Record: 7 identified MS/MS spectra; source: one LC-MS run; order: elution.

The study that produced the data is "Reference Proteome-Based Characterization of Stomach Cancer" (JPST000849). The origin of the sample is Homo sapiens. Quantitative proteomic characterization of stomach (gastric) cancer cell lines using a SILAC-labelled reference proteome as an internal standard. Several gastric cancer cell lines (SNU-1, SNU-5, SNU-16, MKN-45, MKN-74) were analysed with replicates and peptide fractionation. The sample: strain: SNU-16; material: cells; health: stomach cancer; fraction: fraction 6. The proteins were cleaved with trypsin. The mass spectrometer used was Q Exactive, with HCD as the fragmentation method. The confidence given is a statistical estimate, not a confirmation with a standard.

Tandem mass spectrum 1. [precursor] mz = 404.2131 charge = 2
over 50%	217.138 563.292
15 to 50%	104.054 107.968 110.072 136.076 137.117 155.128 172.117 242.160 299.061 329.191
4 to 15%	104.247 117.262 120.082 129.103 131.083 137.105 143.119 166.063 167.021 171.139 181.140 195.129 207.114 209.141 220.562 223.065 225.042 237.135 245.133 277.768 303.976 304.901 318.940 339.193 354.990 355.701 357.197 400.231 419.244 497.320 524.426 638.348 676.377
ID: MIYASSK[Label:13C(6)15N(2)]
Reliability: confident
Other contenders: nothing close
Annotation: 104.054 [imm(M)], 136.076 [imm(Y)], 137.117 [y(1)-H2O], 155.128 [y(1)], 217.138 [a(2)], 242.160 [y(2)], 245.133 [b(2)], 329.191 [y(3)], 400.231 [y(4)], 563.292 [y(5)], 676.377 [y(6)]

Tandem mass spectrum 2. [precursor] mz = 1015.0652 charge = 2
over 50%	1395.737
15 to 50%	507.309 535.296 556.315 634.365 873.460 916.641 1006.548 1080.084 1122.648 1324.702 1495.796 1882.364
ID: LVANHVASDISLTGGSVVQR[Label:13C(6)]
Reliability: probable
Other contenders: nothing close
Annotation: 535.296 [b(5)], 634.365 [b(6)], 873.460 [y(17)²⁺], 1006.548 [parent-NH3²⁺], 1122.648 [y(11)], 1324.702 [y(13)], 1395.737 [y(14)]

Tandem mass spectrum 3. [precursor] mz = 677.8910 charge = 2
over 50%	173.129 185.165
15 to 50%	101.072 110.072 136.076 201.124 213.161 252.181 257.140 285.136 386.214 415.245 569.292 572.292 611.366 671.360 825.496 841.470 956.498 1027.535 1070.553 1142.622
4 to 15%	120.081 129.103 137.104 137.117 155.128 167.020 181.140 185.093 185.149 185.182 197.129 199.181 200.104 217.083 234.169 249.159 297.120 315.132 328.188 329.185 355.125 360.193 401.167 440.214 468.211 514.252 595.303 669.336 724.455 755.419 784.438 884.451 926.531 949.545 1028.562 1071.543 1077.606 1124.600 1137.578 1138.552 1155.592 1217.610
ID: VIDTTTLPVYPK[Label:13C(6)15N(2)]
Reliability: confident
Other contenders: nothing close
Annotation: 136.076 [imm(Y)], 137.117 [y(1)-H2O], 155.128 [y(1)], 185.165 [a(2)], 213.161 [b(2)], 234.169 [y(2)-H2O], 252.181 [y(2)], 328.188 [b(3)], 360.193 [internal-PVY], 415.245 [y(3)], 611.366 [y(5)], 724.455 [y(6)], 825.496 [y(7)], 841.470 [b(8)], 1142.622 [y(10)]

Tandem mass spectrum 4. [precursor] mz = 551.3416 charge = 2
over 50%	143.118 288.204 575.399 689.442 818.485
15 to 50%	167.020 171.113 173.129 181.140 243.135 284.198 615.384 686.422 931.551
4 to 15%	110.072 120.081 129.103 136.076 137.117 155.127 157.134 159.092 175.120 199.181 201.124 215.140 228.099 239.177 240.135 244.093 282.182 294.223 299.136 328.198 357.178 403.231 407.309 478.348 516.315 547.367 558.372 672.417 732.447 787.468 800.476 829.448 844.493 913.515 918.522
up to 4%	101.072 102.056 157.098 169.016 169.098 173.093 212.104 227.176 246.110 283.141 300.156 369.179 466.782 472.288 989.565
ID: GLIENPALLR[Label:13C(6)]
Reliability: confident
Other contenders: nothing close
Annotation: 102.056 [imm(E)], 143.118 [a(2)], 169.098 [internal-PA], 171.113 [b(2)], 181.140 [y(1)], 199.181 [internal-LI-CO], 212.104 [internal-NP], 215.140 [internal-IE-CO], 227.176 [internal-LI], 243.135 [internal-IE], 244.093 [internal-EN], 282.182 [internal-PAL], 283.141 [internal-NPA], 284.198 [b(3)], 288.204 [y(5)²⁺], 294.223 [y(2)], 357.178 [internal-IEN], 407.309 [y(3)], 478.348 [y(4)], 558.372 [y(5)-NH3], 575.399 [y(5)], 672.417 [y(6)-NH3], 689.442 [y(6)], 800.476 [y(7)-H2O], 818.485 [y(7)]

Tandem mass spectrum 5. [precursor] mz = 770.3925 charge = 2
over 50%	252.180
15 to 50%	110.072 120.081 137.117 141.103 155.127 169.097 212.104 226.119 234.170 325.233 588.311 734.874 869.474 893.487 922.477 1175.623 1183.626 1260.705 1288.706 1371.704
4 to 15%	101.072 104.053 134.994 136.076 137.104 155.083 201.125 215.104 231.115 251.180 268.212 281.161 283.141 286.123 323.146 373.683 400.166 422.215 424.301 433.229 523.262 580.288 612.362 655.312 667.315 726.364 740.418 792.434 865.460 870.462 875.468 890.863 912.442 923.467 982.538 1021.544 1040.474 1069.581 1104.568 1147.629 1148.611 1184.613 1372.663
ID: APGMNSLEQGMVGLK[Label:13C(6)15N(2)]
Reliability: confident
Other contenders: nothing close
Annotation: 101.072 [imm(Q)], 104.053 [imm(M)], 137.117 [y(1)-H2O], 141.103 [a(2)], 155.127 [y(1)], 169.097 [b(2)], 226.119 [b(3)], 268.212 [y(2)], 286.123 [internal-PGM], 325.233 [y(3)], 400.166 [internal-PGMN], 424.301 [y(4)], 612.362 [y(6)], 726.364 [y(14)-NH3²⁺], 734.874 [y(14)²⁺], 740.418 [y(7)], 1069.581 [y(10)], 1183.626 [y(11)]

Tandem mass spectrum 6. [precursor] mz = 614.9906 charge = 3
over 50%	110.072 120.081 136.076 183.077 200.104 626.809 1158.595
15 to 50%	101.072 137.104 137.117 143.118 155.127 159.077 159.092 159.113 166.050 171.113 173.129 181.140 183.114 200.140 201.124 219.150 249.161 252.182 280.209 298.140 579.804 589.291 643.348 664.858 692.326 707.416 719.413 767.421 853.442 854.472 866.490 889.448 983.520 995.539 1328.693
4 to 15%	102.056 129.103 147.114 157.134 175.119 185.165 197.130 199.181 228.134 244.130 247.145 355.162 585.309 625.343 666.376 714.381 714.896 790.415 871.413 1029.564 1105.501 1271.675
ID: AQESVGIYEVTHQFVK[Label:13C(6)15N(2)]
Reliability: confident
Other contenders: nothing close
Annotation: 101.072 [imm(Q)], 102.056 [imm(E)], 110.072 [imm(H)], 120.081 [imm(F)], 136.076 [imm(Y)], 137.117 [y(1)-H2O], 143.118 [internal-GI-CO], 155.127 [y(1)], 171.113 [internal-GI], 173.129 [internal-VT-CO], 183.077 [b(2)-NH3], 200.104 [b(2)], 201.124 [internal-VT], 579.804 [y(9)²⁺], 664.858 [y(11)²⁺], 666.376 [y(5)], 714.381 [y(12)²⁺], 767.421 [y(6)], 866.490 [y(7)], 995.539 [y(8)], 1158.595 [y(9)], 1271.675 [y(10)], 1328.693 [y(11)]

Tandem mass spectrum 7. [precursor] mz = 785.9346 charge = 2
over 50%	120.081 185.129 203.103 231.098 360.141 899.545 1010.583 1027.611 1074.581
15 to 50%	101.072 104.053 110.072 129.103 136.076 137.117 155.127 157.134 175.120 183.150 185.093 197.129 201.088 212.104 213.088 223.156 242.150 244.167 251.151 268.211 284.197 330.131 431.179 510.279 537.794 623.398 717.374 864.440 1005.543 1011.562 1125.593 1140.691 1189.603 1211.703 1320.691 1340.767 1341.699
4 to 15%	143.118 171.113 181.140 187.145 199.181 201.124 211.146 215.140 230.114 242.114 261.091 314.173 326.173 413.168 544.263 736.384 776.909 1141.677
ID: TEEALQLYNQIIK[Label:13C(6)15N(2)]
Reliability: confident
Other contenders: nothing close
Annotation: 101.072 [imm(Q)], 136.076 [imm(Y)], 137.117 [y(1)-H2O], 155.127 [y(1)], 157.134 [internal-AL-CO], 185.129 [internal-AL], 201.088 [internal-EA], 203.103 [a(2)], 213.088 [b(2)-H2O], 231.098 [b(2)], 242.150 [internal-LQ], 268.211 [y(2)], 314.173 [internal-EAL], 330.131 [internal-EEA], 360.141 [b(3)], 413.168 [b(4)-H2O], 431.179 [b(4)], 544.263 [b(5)], 623.398 [y(5)], 899.545 [y(7)], 1010.583 [y(8)-NH3], 1027.611 [y(8)], 1140.691 [y(9)], 1340.767 [y(11)]